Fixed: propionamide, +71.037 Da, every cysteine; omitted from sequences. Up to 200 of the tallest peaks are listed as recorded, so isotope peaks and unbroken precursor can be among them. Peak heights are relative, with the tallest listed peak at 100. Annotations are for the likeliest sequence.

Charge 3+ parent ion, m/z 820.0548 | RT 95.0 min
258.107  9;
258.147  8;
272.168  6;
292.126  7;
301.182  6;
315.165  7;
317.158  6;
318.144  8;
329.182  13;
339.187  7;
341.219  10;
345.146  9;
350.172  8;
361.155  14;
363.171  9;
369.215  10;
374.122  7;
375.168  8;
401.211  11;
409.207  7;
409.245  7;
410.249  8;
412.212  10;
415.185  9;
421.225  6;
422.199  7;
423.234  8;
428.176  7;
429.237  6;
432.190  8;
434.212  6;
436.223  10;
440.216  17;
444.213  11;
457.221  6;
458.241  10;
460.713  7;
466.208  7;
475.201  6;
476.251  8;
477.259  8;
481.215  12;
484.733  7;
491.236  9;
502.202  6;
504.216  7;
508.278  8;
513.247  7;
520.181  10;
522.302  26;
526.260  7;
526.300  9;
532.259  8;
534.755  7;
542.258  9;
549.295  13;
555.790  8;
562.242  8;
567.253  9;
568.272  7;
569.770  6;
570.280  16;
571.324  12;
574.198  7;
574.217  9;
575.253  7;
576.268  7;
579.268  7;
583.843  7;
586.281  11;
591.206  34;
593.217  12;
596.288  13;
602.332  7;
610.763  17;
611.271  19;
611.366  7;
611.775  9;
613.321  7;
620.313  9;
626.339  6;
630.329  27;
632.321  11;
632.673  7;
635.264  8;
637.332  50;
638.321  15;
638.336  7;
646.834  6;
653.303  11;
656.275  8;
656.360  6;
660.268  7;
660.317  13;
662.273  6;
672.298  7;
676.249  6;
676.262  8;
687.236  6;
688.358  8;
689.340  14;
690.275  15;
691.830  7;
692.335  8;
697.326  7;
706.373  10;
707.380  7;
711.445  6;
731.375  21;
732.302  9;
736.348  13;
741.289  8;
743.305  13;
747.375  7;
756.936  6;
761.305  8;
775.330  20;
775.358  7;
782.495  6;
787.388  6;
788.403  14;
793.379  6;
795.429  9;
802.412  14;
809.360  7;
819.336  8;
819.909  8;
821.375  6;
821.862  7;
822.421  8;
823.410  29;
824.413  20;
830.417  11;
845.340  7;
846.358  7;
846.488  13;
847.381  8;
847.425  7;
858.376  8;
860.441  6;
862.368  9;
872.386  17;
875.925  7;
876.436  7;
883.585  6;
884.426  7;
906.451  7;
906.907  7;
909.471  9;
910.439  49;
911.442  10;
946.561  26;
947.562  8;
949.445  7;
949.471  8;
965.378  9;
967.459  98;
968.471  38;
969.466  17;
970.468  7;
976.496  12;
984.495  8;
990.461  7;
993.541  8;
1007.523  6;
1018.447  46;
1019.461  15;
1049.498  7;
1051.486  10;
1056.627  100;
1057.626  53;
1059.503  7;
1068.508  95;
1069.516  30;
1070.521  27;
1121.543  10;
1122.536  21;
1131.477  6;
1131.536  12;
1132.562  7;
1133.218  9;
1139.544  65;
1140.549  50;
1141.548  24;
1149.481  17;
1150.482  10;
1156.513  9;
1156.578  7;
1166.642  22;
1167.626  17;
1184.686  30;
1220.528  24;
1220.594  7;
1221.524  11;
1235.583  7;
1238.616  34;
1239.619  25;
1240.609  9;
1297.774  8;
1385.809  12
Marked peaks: 522.30 y4, 637.33 y5, 823.41 y6, 412.21 y6^2, 910.44 y7, 967.46 y8, 1068.51 y9, 534.76 y9^2, 1139.54 y10, 570.28 y10^2, 1238.62 y11, 1049.50 y20^2, 361.16 b3, 630.33 b6, 731.38 b7, 1018.45 b10, 1149.48 b11, 1220.53 b12, 620.31 y5-NH3, 949.45 y8-H2O, 1051.49 y9-NH3, 1121.54 y10-H2O, 1122.54 y10-NH3, 1220.59 y11-H2O, 513.25 b5-H2O, 1131.48 b11-H2O, 602.33 a6, 990.46 a10, 329.18 VATG internal, 375.17 SCL internal, 432.19 SCLG internal, 638.34 y5 13C, 824.41 y6 13C, 911.44 y7 13C, 968.47 y8 13C, 969.47 y8 13C2, 970.47 y8 13C3, 1069.52 y9 13C, 1070.52 y9 13C2, 1140.55 y10 13C, 1141.55 y10 13C2, 1150.48 b11 13C, 1221.52 b12 13C, 1239.62 y11 13C
Match: VSCLGVTDDGMAVATGSWDSFLR
Confidence: 99%
Modifications: only the fixed ones
Theoretical neutral mass: 2457.1304 Da
Share of listed intensity explained: 40%
Backbone bonds with an ion: 13 of 22
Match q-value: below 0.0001
Protein match: Guanine nucleotide-binding protein subunit beta-4 (GNB4, Q9HAV0)
Observed mass: 2457.143 Da
Residues the ladder does not order: V1-C3, L4-V6, D8-G10, S20-R23

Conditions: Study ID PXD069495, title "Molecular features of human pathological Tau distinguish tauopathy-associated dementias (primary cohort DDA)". The sample was taken from Homo sapiens. Sample conditions: material: cerebral cortex; clinical group: chronic traumatic encephalopathy; extract: sarkosyl-insoluble fraction. Digestion enzyme: trypsin. The instrument was timsTOF Pro.